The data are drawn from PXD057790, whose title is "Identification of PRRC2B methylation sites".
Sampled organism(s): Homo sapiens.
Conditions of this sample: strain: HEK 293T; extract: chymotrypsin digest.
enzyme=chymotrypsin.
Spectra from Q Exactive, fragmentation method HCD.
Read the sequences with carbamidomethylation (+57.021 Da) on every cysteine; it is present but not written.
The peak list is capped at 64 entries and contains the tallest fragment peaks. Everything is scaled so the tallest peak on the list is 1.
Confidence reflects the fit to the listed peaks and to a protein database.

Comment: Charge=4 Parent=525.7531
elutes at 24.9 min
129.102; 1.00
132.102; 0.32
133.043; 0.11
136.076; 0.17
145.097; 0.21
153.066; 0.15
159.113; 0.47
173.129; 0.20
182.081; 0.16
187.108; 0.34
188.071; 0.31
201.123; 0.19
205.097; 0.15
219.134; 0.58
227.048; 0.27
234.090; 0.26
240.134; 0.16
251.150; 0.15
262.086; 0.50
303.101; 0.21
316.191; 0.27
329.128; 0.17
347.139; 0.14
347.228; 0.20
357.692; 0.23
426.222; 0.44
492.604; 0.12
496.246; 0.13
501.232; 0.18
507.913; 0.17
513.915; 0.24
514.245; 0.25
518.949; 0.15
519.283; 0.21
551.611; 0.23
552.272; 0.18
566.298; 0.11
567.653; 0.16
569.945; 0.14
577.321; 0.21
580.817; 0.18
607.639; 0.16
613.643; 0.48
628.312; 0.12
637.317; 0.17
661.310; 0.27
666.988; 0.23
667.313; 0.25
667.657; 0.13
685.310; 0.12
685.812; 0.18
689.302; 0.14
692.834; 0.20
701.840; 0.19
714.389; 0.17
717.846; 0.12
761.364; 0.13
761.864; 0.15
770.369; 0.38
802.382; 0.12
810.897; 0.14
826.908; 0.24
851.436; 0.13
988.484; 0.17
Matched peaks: 132.102 [y1]; 219.134 [y2]; 347.228 [y3]; 577.321 [y5]; 357.692 [y6++]; 851.436 [y7]; 426.222 [y7++]; 637.317 [y11++]; 701.840 [y12++]; 770.369 [y13++]; 513.915 [y13+++]; 826.908 [y14++]; 551.611 [y14+++]; 613.643 [y16+++]; 666.988 [y17+++]; 262.086 [b2]; 201.123 [y2-H2O]; 628.312 [y11-H2O++]; 692.834 [y12-H2O++]; 761.364 [y13-H2O++]; 234.090 [a2]; 159.113 [internal-SV-CO]; 187.108 [internal-SV]; 251.150 [internal-LH]; 329.128 [internal-CSV-H2O]; 347.139 [internal-CSV]; 133.043 [imm C(cam)]; 514.245 [y13+++ 13C]; 761.864 [y13-H2O++ 13C]
Rank 1: TCSVLHEGLHN(+0.98)HHTEKSL [0.95]
Chemical formula: C88H138N28O30S | Calculated mass: 2098.9854 Da | Precursor mass error: -1.0 ppm | Explained intensity: 52% | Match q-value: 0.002 | Observed mass: 2098.983 Da